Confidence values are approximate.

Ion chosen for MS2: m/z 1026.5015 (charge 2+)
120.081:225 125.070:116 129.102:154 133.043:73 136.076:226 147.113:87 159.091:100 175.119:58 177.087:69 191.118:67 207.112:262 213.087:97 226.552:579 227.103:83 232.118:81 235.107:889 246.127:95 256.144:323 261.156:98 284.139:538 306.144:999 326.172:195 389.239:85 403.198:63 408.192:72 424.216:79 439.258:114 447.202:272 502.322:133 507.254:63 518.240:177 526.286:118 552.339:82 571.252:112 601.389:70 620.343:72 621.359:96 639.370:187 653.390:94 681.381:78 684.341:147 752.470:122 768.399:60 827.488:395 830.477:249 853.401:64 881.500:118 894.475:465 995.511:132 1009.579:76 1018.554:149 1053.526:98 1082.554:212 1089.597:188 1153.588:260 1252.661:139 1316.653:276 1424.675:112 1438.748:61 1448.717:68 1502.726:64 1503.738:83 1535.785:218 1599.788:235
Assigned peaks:
  147.113 y1+
  261.156 y2+
  424.216 y3+
  571.252 y4+
  684.341 y5+
  894.475 y7+
  995.511 y8+
  1082.554 y9+
  1153.588 y10+
  1316.653 y11+
  1502.726 y12+
  1599.788 y13+
  235.107 b2+
  306.144 b3+
  129.102 y1-H2O+
  507.254 y4-CH4SO+
  620.343 y5-CH4SO+
  830.477 y7-CH4SO+
  1018.554 y9-CH4SO+
  1089.597 y10-CH4SO+
  1252.661 y11-CH4SO+
  1535.785 y13-CH4SO+
  207.112 a2+
  256.144 internal-PW-CO
  284.139 internal-PW
  447.202 internal-PWY
  518.240 internal-PWYA
  120.081 immonium F
  136.076 immonium Y
  159.091 immonium W
  1503.738 y12+ iso1
Sequences that fit:
1) AYAFPWYASTPILM(ox)YNK (prob. 0.99)
PTMs: oxidation on M14; Elemental formula: C100H138N20O25S; Calculated monoisotopic mass: 2050.9863 Da; Share of listed intensity explained: 66%; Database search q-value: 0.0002; Source protein: Carbohydrate ABC transporter substrate-binding protein, CUT1 family (Ferpe_1016, H9UC82); Position in protein: 126-142

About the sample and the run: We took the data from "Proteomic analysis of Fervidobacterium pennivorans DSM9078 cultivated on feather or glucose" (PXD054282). Organism: Fervidobacterium pennivorans DSM 9078. Recorded for this sample: strain: DSM 9078; genome: CP003260. Proteolysis: trypsin. Instrument: Orbitrap Exploris 480.